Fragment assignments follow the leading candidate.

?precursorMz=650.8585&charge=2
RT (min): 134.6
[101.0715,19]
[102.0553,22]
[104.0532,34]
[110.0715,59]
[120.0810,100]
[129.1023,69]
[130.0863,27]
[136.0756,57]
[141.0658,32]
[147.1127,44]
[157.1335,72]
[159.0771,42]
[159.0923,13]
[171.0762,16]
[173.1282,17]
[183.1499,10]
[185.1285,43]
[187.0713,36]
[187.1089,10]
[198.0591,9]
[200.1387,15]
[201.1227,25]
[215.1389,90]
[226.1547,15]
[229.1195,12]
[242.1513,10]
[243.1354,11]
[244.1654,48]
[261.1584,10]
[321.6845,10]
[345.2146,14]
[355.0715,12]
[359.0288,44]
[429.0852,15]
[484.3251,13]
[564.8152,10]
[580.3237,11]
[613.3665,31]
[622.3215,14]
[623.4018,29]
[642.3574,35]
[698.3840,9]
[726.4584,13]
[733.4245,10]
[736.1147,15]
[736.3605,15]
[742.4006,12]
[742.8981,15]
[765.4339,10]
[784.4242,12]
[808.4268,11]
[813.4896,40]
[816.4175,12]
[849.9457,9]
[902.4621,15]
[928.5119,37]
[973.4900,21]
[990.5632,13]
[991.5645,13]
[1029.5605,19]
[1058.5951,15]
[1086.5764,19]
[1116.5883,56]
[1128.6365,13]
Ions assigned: 215.14 [y2], 484.33 [y4], 613.37 [y5], 726.46 [y6], 813.49 [y7], 928.51 [y8], 1029.56 [y9], 1116.59 [y10], 185.13 [b2], 973.49 [b9], 1086.58 [b10], 157.13 [a2], 244.17 [a3], 102.06 [immonium E]
What it could be:
#1 ALSTDSIERLPV	almost certain
Modified residues: none
Molecular formula: C56H97N15O20
Theoretical neutral mass: 1299.7034 Da
Precursor error: -0.8 ppm
Bonds covered: 9 of 11
Neutral mass: 1299.702 Da

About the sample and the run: The biological source of the sample is Homo sapiens. Sample details: material: brain; extract: sarkosyl-insoluble fraction; method: label-free LC-MS/MS, Q Exactive Plus. The protease here was trypsin. Method used for fragmentation: HCD.